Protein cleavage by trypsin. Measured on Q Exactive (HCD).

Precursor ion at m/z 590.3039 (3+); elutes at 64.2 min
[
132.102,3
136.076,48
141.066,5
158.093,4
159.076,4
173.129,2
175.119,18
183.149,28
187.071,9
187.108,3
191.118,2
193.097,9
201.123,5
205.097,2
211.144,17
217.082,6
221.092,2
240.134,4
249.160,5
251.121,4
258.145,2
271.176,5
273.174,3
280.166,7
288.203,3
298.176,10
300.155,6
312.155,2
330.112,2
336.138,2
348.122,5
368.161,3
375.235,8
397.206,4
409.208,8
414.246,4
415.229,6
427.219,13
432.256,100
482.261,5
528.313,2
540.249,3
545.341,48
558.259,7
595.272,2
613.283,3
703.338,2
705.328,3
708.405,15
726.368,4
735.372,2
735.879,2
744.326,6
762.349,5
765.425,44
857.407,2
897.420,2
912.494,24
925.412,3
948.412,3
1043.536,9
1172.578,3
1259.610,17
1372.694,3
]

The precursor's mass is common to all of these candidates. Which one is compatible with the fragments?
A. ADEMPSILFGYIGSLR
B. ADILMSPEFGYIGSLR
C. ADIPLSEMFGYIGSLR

ADIPLSEMFGYIGSLR, option C.

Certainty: 99%
Ion assignments: 136.08 is imm Y, 158.09 is y1-NH3, 159.08 is a2, 173.13 is int LS-CO, 175.12 is y1, 183.15 is int IP-CO, 187.07 is b2, 193.10 is int GY-CO, 201.12 is int LS, 205.10 is int FG, 211.14 is int IP, 217.08 is int SE, 221.09 is int GY, 240.13 is int IGS-H2O, 258.15 is int IGS, 271.18 is y2-NH3, 273.17 is y5(2+), 280.17 is int PLS-H2O, 288.20 is y2, 298.18 is int PLS, 300.16 is b3, 330.11 is int SEM-H2O, 336.14 is int MFG, 348.12 is int SEM, 368.16 is int FGY, 375.24 is y3, 397.21 is b4, 414.25 is y4-H2O, 415.23 is y4-NH3, 427.22 is int PLSE, 432.26 is y4, 528.31 is y5-NH3, 545.34 is y5, 558.26 is int PLSEM, 705.33 is int PLSEMF, 708.41 is y6, 726.37 is b7, 735.37 is y13(2+), 735.88 is y13(2+) isotope, 765.43 is y7, 857.41 is b8, 912.49 is y8, 1043.54 is y9, 1172.58 is y10, 1259.61 is y11, 1372.69 is y12